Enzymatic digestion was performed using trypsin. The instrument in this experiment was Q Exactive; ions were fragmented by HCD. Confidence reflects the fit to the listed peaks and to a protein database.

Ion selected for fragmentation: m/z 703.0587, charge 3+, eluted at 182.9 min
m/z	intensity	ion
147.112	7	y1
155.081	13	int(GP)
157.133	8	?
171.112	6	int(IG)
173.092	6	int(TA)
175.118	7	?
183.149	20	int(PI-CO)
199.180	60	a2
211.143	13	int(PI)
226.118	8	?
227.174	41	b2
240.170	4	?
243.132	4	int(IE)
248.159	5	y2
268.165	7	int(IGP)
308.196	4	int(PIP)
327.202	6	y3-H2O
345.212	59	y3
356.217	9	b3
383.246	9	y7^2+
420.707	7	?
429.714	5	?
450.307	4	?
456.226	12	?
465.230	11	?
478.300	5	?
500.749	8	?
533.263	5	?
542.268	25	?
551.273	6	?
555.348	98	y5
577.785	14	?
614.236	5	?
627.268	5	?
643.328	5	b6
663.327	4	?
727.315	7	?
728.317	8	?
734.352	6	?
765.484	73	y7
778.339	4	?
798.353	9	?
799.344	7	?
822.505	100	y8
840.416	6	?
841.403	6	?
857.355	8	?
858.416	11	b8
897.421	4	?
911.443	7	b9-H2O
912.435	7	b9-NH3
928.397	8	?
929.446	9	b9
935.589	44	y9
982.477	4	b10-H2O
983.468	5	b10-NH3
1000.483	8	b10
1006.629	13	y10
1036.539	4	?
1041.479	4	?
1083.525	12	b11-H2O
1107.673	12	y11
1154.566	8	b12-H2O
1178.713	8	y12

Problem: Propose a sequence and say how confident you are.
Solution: IIETADNTAATAIGPIPLPTK
Confidence in the match: secure, 99%
Close rivals: n/a

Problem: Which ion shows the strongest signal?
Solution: It is y8 at m/z 822.505: the last 8 residues (GPIPLPTK), charge 1+.

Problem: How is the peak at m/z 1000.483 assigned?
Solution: At m/z 1000.483: b10, corresponding to the first 10 residues (IIETADNTAA), charge 1+.

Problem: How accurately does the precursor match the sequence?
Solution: Expected m/z 703.0597; deviation -1.4 ppm.

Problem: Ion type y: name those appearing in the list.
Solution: y1, y2, y3, y5, y7, y8, y9, y10, y11 and y12.